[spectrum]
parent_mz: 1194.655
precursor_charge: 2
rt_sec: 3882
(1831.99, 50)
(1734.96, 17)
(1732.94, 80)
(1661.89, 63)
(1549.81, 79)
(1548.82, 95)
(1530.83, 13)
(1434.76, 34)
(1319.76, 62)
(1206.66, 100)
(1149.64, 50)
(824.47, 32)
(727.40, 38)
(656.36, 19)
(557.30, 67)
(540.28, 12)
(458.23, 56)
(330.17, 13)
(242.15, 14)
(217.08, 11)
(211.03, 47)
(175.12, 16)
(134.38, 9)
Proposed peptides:
#1 TDIQVVAINDLGPVETNAHLLR | 99%
Intensity explained: 83%; From protein: Glyceraldehyde-3-phosphate dehydrogenase (gap, Q57BF2); Organism: Brucella abortus
Interpreted peaks: {"175.12": "y1", "217.08": "b2", "242.15": "IQ internal", "330.17": "b3", "458.23": "b4", "557.30": "b5", "656.36": "b6", "727.40": "b7", "824.47": "y7", "1149.64": "y10", "1206.66": "y11", "1319.76": "y12", "1434.76": "y13", "1530.83": "y14-H2O", "1548.82": "y14", "1661.89": "y15", "1732.94": "y16", "1831.99": "y17"}

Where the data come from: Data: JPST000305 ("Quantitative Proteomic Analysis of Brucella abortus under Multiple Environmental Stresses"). In terms of species, the sample is from Brucella abortus. Recorded for this sample: strain: 104-M; material: cells. Peptides were produced with trypsin as the protease. The instrument was Q Exactive.